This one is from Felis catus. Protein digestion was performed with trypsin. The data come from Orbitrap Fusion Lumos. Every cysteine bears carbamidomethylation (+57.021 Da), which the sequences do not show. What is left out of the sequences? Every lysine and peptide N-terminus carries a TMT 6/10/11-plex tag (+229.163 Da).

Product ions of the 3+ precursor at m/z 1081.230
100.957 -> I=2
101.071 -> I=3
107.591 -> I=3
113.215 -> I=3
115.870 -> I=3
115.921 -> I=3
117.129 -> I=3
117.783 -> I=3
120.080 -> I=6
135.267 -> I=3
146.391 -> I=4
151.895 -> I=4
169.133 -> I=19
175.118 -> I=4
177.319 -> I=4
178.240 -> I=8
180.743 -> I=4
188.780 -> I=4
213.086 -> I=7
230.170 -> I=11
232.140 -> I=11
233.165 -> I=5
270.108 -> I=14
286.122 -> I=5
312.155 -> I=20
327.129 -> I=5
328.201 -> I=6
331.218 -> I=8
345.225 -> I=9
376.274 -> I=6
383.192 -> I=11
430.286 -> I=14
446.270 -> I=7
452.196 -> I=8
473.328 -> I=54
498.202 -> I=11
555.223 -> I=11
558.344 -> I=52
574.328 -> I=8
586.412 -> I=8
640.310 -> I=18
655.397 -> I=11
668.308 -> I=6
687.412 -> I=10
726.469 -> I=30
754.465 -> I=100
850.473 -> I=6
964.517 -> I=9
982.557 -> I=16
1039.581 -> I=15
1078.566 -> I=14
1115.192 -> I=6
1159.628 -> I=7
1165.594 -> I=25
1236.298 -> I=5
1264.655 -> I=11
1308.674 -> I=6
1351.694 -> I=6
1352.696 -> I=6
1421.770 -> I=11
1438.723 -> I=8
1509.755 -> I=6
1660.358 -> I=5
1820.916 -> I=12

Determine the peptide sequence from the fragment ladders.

At charge 3+, a precursor m/z of 1081.230 gives a neutral mass of 3240.668 Da.

Series: y; read from: C-terminus; start: water plus a proton (19.018):
y1 175.118: +156.100 = R
y2 232.140: +57.022 = G
y3 345.225: +113.085 = L/I
y4 446.270: +101.045 = T
y5 574.328: +128.058 = Q
y6 687.412: +113.084 = L/I
y7 850.473: +163.061 = Y
y8 964.517: +114.044 = N
y9 1078.566: +114.049 = N
y10 1165.594: +87.028 = S
y11 1264.655: +99.061 = V
y12 1351.694: +87.039 = S
y13 1438.723: +87.029 = S
y14 1509.755: +71.032 = A
y(n) 1820.916: +311.161 = a gap that this step does not resolve
From the last y ion up to MH+: 1420.76 = a gap that this step does not resolve

The b series is read from the N-terminus and starts from a proton (1.007):
b1 331.218: +330.211 = T with the terminal +229.16
b2 430.286: +99.068 = V
b3 558.344: +128.058 = Q
b4 655.397: +97.053 = P
b5 754.465: +99.068 = V
b7 982.557: +228.092 = tentatively D + L/I, or E + V, or M + P, or N + N, order unknown
b8 1039.581: +57.024 = G
b(n) 1308.674: +269.093 = a gap that this step does not resolve
b(n) 1421.770: +113.096 = L/I

Together the steps give TVQPV{228.092}G{269.093}L{311.161}ASSVSNNYLQTLGR, with each open stretch written as its mass. L stands for leucine or isoleucine, which have the same mass.

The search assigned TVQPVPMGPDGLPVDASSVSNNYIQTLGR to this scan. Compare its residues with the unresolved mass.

228.092 Da is PM, whose residues add up to 228.093.
269.093 Da is PDG, whose residues add up to 269.101.
311.161 Da is PVD, whose residues add up to 311.148.
Its calculated mass is 3240.665 Da, and the precursor gives 3240.668.

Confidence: very high, 99%
Identified fragments:
- 175.118: y1
- 232.140: y2
- 345.225: y3
- 446.270: y4
- 574.328: y5
- 687.412: y6
- 850.473: y7
- 964.517: y8
- 1078.566: y9
- 1165.594: y10
- 1264.655: y11
- 1351.694: y12
- 1438.723: y13
- 1509.755: y14
- 1820.916: y17
- 331.218: b1
- 430.286: b2
- 558.344: b3
- 655.397: b4
- 754.465: b5
- 982.557: b7
- 1039.581: b8
- 1308.674: b11
- 1421.770: b12
- 328.201: y3-NH3
- 726.469: a5
- 213.086: internal-PD
- 270.108: internal-GPD
- 286.122: internal-PMG
- 312.155: internal-PVD
- 327.129: internal-GPDG
- 383.192: internal-PDGL
- 498.202: internal-PMGPD
- 555.223: internal-PMGPDG
- 101.071: immonium Q
- 230.170: cleaved tag
- 1352.696: y12+i